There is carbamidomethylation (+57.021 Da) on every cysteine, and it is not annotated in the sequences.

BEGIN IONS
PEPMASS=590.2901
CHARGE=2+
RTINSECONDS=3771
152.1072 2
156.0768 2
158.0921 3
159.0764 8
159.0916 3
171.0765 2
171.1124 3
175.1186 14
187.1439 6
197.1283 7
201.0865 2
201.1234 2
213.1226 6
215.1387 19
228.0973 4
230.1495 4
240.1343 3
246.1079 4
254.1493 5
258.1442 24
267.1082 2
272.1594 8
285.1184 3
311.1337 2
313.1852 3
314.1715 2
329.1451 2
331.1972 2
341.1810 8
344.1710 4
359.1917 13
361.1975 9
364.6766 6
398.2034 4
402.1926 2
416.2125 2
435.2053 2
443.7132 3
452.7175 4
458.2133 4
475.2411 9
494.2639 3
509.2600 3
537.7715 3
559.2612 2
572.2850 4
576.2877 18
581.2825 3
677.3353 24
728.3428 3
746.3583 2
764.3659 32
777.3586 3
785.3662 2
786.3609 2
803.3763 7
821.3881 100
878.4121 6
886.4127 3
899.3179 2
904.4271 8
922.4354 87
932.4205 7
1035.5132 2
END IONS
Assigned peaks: y1 175.1186 | y2 361.1975 | y3 475.2411 | y4 576.2877 | y5 677.3353 | y6 764.3659 | y7 821.3881 | y8 922.4354 | y9 1035.5132 | b3 258.1442 | b4 359.1917 | b5 416.2125 | y1-NH3 158.0921 | y2-NH3 344.1710 | y3-NH3 458.2133 | y4-NH3 559.2612 | y6-H2O 746.3583 | y7-H2O 803.3763 | y7-H2O²⁺ 402.1926 | y8-H2O 904.4271 | y8-H2O²⁺ 452.7175 | y9-H2O²⁺ 509.2600 | y10-H2O²⁺ 537.7715 | b3-H2O 240.1343 | b4-H2O 341.1810 | b5-H2O 398.2034 | a3 230.1495 | a4 331.1972 | p-H2O²⁺ 581.2825 | internal-TG 159.0764 | internal-GL 171.1124 | internal-LT-CO 187.1439 | internal-LT-H2O 197.1283 | internal-LT 215.1387 | internal-TGS-H2O 228.0973 | internal-TGS 246.1079 | internal-GLT-H2O 254.1493 | internal-GLT 272.1594 | W immonium 159.0916
Candidates:
1) SGLTGSTTNWR [99%]
Modifications: none
Intensity explained: 86%
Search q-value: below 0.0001
Taxon: Ruegeria pomeroyi
Order taken from the database: S1-G2

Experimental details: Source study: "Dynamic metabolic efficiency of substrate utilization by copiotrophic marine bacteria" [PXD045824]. Species listed for the study: Alteromonas macleodii and Ruegeria pomeroyi DSS-3. Recorded for this sample: strain: DSS-3; material: cells; medium: acetate. Peptides were produced with trypsin as the protease. Which instrument? Orbitrap Fusion.